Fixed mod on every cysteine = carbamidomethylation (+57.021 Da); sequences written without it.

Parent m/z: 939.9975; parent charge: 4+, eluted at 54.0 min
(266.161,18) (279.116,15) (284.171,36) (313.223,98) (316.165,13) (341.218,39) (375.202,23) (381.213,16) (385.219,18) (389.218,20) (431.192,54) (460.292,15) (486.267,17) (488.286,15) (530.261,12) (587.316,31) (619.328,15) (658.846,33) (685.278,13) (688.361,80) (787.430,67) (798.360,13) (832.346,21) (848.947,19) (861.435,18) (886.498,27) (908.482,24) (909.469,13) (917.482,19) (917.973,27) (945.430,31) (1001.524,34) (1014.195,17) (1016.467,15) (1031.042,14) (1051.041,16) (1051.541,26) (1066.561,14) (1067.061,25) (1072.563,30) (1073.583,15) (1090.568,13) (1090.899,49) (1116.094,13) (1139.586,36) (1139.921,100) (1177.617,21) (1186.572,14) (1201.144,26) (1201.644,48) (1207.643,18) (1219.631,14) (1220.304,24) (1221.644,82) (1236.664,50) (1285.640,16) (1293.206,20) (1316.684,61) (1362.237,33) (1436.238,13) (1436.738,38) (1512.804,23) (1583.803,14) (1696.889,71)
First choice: VGAIFMVDMAHIAGLVAAGVHPSPVPFADVVTTTTHK - near certain
Mods: none
Molecular formula: C171H270N44O47S2
Calculated mass: 3755.9531 Da
Source protein: Serine hydroxymethyltransferase (glyA, B5Y8G6)
Organism: Coprothermobacter proteolyticus
Measured neutral mass: 3755.961 Da
What each peak is: [(266.161, "y(2)-H2O"), (279.116, "int FM"), (284.171, "y(2)"), (313.223, "a(4)"), (316.165, "int PFA"), (341.218, "b(4)"), (381.213, "int PSPV"), (385.219, "y(3)"), (389.218, "int GAIF"), (431.192, "int PFAD"), (460.292, "a(5)"), (486.267, "y(4)"), (488.286, "b(5)"), (530.261, "int PFADV"), (587.316, "y(5)"), (619.328, "b(6)"), (658.846, "y(12)++"), (688.361, "y(6)"), (787.430, "y(7)"), (848.947, "b(17)++"), (886.498, "y(8)"), (917.482, "y(17)++"), (1001.524, "y(9)"), (1031.042, "b(21)++"), (1066.561, "y(21)++"), (1067.061, "y(21)++ 13C"), (1072.563, "y(10)"), (1090.568, "y(32)+++"), (1090.899, "y(32)+++ 13C"), (1116.094, "y(22)++"), (1139.586, "y(33)+++"), (1139.921, "y(33)+++ 13C"), (1201.144, "y(24)++"), (1201.644, "y(24)++ 13C"), (1219.631, "y(11)"), (1236.664, "y(25)++"), (1285.640, "b(12)"), (1293.206, "y(26)++"), (1316.684, "y(12)"), (1436.238, "b(29)++"), (1436.738, "b(29)++ 13C"), (1512.804, "y(14)"), (1696.889, "b(17)")]

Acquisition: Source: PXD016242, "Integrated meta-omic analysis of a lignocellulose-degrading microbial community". The sample: organism: SEM1b microbial consortium (Ruminiclostridium thermocellum, Coprothermobacter proteolyticus, Methanothermobacter thermautotrophicus and others); material: cells from culture; medium: spruce cellulose medium; time: 18 h. The enzyme used for digestion was trypsin. Mass spectrometer: Q Exactive. Fragmentation method: HCD.